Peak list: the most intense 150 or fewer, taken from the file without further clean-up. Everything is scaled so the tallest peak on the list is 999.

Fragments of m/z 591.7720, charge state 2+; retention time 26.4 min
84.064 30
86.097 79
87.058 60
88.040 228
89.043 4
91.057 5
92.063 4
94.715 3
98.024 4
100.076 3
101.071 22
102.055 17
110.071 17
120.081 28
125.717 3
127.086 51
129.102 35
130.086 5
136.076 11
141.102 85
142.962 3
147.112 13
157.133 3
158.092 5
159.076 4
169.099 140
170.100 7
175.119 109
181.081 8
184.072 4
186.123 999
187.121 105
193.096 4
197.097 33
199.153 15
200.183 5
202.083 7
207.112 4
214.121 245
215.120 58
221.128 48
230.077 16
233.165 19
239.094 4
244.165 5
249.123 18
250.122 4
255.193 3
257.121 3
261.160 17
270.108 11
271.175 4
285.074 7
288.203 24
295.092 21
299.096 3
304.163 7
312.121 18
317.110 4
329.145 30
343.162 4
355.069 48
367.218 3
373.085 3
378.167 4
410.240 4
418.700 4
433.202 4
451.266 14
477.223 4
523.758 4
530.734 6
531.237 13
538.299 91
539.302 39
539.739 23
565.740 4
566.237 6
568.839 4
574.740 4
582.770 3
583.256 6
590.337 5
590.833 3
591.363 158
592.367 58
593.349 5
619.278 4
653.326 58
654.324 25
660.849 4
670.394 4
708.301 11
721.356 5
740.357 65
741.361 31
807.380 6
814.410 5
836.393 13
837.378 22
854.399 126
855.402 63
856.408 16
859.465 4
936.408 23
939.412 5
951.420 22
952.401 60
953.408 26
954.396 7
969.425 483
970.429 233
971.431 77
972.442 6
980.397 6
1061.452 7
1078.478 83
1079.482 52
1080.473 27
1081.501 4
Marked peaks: 175.119 -> y1 +R, 288.203 -> y2 +L, 451.266 -> y3 +Y, 538.299 -> y4 +S, 653.326 -> y5 +D, 740.357 -> y6 +S, 854.399 -> y7 +N, 969.425 -> y8 +D, 214.121 -> b2 +NV, 329.145 -> b3 +D, 158.092 -> y1-NH3, 271.175 -> y2-NH3, 836.393 -> y7-H2O, 837.378 -> y7-NH3, 418.700 -> y7-H2O²⁺, 951.420 -> y8-H2O, 952.401 -> y8-NH3, 312.121 -> b3-NH3, 186.123 -> a2, 582.770 -> prec-H2O²⁺, 583.256 -> prec-NH3²⁺, 184.072 -> int NS-H2O, 202.083 -> int NS, 230.077 -> int DN, 299.096 -> int DNS-H2O, 317.110 -> int DNS, 86.097 -> Imm-L/I, 88.040 -> Imm-D, 136.076 -> Imm-Y, 89.043 -> Imm-D M+1, 539.302 -> y4 M+1, 654.324 -> y5 M+1, 741.361 -> y6 M+1, 855.402 -> y7 M+1, 856.408 -> y7 M+2, 953.408 -> y8-NH3 M+1, 970.429 -> y8 M+1, 971.431 -> y8 M+2, 972.442 -> y8 M+3
Match: NVDNSDSYLR - confident
Molecular formula: C48H75N15O20; Monoisotopic mass: 1181.5313 Da; Mass error: -1.5 ppm; Explained intensity: 68%; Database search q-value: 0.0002; Protein: Glutarate 2-hydroxylase (glaH, Q8X954); Protein's organism: Escherichia coli; Residues whose order the peaks leave open: N1-V2

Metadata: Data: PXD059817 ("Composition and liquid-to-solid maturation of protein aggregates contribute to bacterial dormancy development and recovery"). The sample derives from Escherichia coli. The study examines how protein aggregation, especially of energy-related proteins, drives ATP depletion and dormancy in Escherichia coli, and how aggregates mature from liquid-like condensates to solid aggregates during the transition from persister to viable-but-nonculturable state. Insoluble protein aggregates were isolated from cultures and analysed by proteomics; only one run is deposited. The sample: material: cells; extract: insoluble protein aggregates (detergent-washed pellet). The protease used was trypsin. The data come from Q Exactive HF.